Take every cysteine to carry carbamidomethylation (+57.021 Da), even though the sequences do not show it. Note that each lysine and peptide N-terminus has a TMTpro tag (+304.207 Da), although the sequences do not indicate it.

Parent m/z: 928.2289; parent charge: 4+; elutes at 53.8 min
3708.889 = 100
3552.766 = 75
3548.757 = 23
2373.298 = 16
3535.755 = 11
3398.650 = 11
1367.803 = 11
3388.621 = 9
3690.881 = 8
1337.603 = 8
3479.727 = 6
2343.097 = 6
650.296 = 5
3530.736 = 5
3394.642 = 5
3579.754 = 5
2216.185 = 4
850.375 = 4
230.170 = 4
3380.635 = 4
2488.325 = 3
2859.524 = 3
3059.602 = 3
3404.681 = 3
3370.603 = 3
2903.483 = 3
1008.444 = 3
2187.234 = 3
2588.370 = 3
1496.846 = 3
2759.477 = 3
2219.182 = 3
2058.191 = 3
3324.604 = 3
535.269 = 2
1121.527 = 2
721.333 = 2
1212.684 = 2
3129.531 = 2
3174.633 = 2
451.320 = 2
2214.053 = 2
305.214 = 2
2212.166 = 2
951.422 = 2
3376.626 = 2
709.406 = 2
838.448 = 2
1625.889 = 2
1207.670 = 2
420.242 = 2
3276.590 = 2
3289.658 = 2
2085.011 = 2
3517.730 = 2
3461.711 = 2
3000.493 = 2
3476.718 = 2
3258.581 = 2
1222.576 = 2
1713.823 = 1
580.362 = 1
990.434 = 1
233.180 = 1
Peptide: DDDAETGLTDGEEKEEPKEEEK
Confidence in the match: secure
Modifications: only the fixed ones
Formula: C132[13C]28H257N29[15N]8O61
Calculated mass: 3708.8848 Da
Explained intensity: 23%
Bond coverage: 19 of 21
Source protein: Synaptotagmin-1 (Syt1, P21707)
Protein positions: 120-141
Taxon: Rattus norvegicus
Precursor neutral mass: 3708.886 Da
Order not shown by the fragments: G11-E12, P17-K18
Fragment ions: tag ion = 305.214 | b1 = 420.242 | y1 = 451.320 | b2 = 535.269 | y2 = 580.362 | b3 = 650.296 | y3 = 709.406 | b4 = 721.333 | y4 = 838.448 | b5 = 850.375 | b6 = 951.422 | b7-H2O = 990.434 | b7 = 1008.444 | b8 = 1121.527 | b9 = 1222.576 | b10 = 1337.603 | y6 = 1367.803 | y7 = 1496.846 | y8 = 1625.889 | y9 = 2058.191 | b14 = 2085.011 | y10 = 2187.234 | b15 = 2214.053 | b16 = 2343.097 | y12 = 2373.298 | y13 = 2488.325 | y16 = 2759.477

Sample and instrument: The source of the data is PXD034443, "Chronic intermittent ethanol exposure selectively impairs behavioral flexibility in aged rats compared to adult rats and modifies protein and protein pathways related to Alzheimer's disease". Source organism: Rattus norvegicus. The sample: material: hippocampus; time: young adult (8 weeks old at start); tmt mix: ethanol gavage and water gavage rats; fraction: 3. Digestion of the proteins employed trypsin. Data were collected on Q Exactive HF.